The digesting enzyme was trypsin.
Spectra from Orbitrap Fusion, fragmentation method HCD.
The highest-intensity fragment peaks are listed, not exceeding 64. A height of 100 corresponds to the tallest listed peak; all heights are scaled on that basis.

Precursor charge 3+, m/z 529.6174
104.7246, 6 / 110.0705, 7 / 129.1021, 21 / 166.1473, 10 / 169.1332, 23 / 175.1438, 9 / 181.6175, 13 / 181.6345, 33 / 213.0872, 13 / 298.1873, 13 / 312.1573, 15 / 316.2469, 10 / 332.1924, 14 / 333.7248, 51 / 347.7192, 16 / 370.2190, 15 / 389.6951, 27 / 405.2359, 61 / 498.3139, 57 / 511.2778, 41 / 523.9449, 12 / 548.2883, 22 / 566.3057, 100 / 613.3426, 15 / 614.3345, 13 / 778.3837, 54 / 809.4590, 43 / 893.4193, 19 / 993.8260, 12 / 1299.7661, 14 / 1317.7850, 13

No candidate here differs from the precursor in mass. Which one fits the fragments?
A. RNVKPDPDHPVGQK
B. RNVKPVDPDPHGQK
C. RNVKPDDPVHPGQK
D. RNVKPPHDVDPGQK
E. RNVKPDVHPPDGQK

The answer is RNVKPVDPDPHGQK, option B.

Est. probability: 0.99
Fragment matches:
mz,ion
110.07,imm. H
129.10,y1-H2O
213.09,int(DP)
298.19,b5++
312.16,int(PVD)
332.19,y3
347.72,b6++
370.22,b3
389.70,y7++
405.24,b7++
498.31,b4
511.28,b9++
523.94,prec-NH3+++
566.31,y5
778.38,y7
809.46,b7
893.42,y8